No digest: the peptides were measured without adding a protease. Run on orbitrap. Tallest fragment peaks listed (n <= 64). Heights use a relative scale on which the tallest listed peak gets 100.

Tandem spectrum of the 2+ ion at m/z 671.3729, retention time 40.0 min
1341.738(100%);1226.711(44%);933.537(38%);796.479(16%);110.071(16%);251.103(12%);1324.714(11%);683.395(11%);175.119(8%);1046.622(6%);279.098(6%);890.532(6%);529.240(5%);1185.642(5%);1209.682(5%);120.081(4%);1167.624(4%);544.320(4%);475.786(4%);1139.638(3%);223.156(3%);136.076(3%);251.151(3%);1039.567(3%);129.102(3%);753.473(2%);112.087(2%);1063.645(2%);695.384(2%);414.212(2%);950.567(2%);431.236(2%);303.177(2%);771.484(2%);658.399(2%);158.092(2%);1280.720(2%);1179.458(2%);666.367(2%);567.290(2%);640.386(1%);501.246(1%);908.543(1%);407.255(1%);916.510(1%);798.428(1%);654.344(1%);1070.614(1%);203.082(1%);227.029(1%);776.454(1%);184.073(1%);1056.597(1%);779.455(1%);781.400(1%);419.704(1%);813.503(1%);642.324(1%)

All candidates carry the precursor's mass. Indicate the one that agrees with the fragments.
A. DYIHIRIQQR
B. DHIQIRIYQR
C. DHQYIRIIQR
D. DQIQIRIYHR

Choice A, DYIHIRIQQR. Ion matches (b and y): 16 for A, 5 for B, 5 for C and 3 for D.

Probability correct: 99%
Peak assignments: 175.119 y(1) | 303.177 y(2) | 431.236 y(3) | 544.320 y(4) | 813.503 y(6) | 407.255 y(6)++ | 950.567 y(7) | 475.786 y(7)++ | 1063.645 y(8) | 1226.711 y(9) | 279.098 b(2) | 529.240 b(4) | 642.324 b(5) | 798.428 b(6) | 1039.567 b(8) | 1167.624 b(9) | 158.092 y(1)-NH3 | 414.212 y(3)-NH3 | 683.395 y(5)-NH3 | 796.479 y(6)-NH3 | 933.537 y(7)-NH3 | 1046.622 y(8)-NH3 | 1209.682 y(9)-NH3 | 781.400 b(6)-NH3 | 251.103 a(2) | 501.246 a(4) | 1139.638 a(9) | 1341.738 precursor | 223.156 internal-IH-CO | 251.151 internal-IH | 110.071 imm. H | 112.087 imm. R-NH3 | 136.076 imm. Y